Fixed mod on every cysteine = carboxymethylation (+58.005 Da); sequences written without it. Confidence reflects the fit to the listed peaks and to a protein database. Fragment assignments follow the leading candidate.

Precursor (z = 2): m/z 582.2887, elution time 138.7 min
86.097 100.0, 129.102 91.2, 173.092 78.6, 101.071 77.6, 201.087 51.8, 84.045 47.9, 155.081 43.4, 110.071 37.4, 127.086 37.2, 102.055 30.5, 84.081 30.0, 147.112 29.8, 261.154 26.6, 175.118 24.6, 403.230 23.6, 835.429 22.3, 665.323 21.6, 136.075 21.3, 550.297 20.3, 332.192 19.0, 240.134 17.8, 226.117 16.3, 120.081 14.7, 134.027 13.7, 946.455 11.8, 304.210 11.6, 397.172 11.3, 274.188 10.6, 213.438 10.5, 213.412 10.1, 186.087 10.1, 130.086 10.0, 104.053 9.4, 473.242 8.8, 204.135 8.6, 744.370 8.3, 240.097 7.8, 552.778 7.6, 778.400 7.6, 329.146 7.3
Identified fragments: 84.045 (immonium E-18), 84.081 (immonium K-17), 86.097 (immonium L/I), 101.071 (immonium Q), 102.055 (immonium E), 120.081 (immonium F), 129.102 (y1-18), 130.086 (y1-17), 147.112 (y1), 173.092 (a2), 186.087 (internal-QG), 201.087 (b2), 261.154 (y2), 329.146 (b3), 332.192 (y3), 403.230 (y4), 473.242 (y9-18^2), 550.297 (y5), 665.323 (y6), 778.400 (y7), 835.429 (y8), 946.455 (y9-17)
Interpretation: AEQGLDFAANK
Estimated probability: 99%
Modifications: none | Calculated mass: 1162.5619 Da | Intensity explained: 71% | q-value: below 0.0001 | Taxon: Callithrix jacchus | Measured neutral mass: 1162.563 Da | Stretches of unproven order: A1-E2

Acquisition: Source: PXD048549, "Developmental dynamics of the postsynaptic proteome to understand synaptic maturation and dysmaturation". Organisms in this study: Callithrix jacchus and Mus musculus. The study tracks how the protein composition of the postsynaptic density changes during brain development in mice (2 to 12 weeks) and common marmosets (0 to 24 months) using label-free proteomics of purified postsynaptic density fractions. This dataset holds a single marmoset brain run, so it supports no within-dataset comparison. Recorded for this sample: health: normal; time: adult; extract: postsynaptic density fraction. The peptides come from proteins digested with trypsin. Instrument used: Q Exactive HF-X. Fragmentation used: HCD.